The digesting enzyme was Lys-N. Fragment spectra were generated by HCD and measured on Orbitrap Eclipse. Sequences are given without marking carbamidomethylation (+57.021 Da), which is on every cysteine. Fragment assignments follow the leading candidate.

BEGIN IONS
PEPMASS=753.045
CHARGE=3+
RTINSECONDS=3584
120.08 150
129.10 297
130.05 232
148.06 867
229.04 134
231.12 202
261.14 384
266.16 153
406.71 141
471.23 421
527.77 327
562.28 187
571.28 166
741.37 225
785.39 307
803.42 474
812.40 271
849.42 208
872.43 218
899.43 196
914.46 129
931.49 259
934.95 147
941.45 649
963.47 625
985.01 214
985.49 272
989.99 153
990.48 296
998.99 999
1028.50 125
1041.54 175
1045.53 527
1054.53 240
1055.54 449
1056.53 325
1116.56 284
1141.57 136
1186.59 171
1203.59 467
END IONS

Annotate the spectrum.
148.06 (y1+ +E), 261.14 (y2+ +L), 803.42 (y7+), 931.49 (y8+ +Q), 1045.53 (y9+ +N), 1116.56 (y10+ +A), 1203.59 (y11+ +S), 266.16 (b2+ +KH), 741.37 (b6+), 812.40 (b7+ +A), 406.71 (b7++), 941.45 (b8+ +E), 471.23 (b8++), 1054.53 (b9+ +L), 527.77 (b9++), 571.28 (b10++ +S), 849.42 (b15++), 963.47 (b17++ +ID), 998.99 (b18++ +A), 1055.54 (b19++ +L), 130.05 (y1-H2O+), 914.46 (y8-NH3+), 1028.50 (y9-NH3+), 562.28 (b10-H2O++), 989.99 (b18-H2O++), 990.48 (b18-NH3++), 120.08 (F immonium)

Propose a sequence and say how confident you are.
KHQAFEAELSANQSRIDALE
P(correct): 0.99
Competing matches: n/a